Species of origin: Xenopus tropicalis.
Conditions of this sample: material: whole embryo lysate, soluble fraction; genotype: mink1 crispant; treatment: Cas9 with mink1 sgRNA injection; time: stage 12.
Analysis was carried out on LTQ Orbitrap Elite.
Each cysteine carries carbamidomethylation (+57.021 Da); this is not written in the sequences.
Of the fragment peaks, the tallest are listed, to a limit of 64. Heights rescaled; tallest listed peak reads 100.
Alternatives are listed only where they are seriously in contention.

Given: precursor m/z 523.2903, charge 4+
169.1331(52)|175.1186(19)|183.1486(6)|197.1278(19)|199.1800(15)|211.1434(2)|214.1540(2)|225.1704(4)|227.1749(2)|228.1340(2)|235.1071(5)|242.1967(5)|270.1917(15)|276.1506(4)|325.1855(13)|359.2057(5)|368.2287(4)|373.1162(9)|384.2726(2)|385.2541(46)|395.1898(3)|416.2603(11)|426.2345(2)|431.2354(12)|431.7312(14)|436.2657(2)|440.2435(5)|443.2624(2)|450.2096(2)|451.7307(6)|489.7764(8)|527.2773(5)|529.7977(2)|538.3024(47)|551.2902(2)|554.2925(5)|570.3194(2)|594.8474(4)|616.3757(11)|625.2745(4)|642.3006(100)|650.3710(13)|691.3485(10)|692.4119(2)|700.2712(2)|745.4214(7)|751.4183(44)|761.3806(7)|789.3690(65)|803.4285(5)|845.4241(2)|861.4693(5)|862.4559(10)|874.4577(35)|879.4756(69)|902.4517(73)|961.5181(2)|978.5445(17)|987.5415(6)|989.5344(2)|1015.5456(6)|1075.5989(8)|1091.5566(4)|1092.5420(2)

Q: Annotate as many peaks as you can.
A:
- int. PV-CO, 169.13
- y1+, 175.12
- int. IP-CO, 183.15
- int. PV, 197.13
- int. LI-CO, 199.18
- int. IP, 211.14
- int. LI, 227.17
- int. VQ, 228.13
- a2+, 242.20
- b2+, 270.19
- int. PVQ, 325.19
- y9+++, 359.21
- y3-NH3+, 368.23
- int. PCD, 373.12
- y3+, 385.25
- b6++, 395.19
- int. PVQT, 426.23
- y7-H2O++, 431.24
- y7-NH3++, 431.73
- y7++, 440.24
- b7++, 451.73
- y8++, 489.78
- b4+, 527.28
- y9++, 538.30
- int. PVQTQ, 554.29
- y10++, 594.85
- b5-NH3+, 625.27
- b5+, 642.30
- y5+, 650.37
- int. PVQTQH, 691.35
- y6+, 751.42
- a6+, 761.38
- b6+, 789.37
- y7-H2O+, 861.47
- y14++, 862.46
- a7+, 874.46
- y7+, 879.48
- b7+, 902.45
- y8-NH3+, 961.52
- y8+, 978.54
- a8+, 987.54
- b8+, 1015.55
- y9+, 1075.60

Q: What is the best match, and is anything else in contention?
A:
1. RIPCDFLIPVQTQHPIR (prob. 99%)

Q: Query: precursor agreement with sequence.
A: Expected m/z 523.2887; deviation +3.2 ppm.

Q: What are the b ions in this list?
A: b2, b4, b5, b6, b7 and b8.

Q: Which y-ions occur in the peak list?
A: y1, y3, y5, y6, y7, y8, y9, y10 and y14.

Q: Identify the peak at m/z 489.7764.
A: Ion: y8++. m/z: 489.7764. Corresponds to the last 8 residues (VQTQHPIR), charge 2+.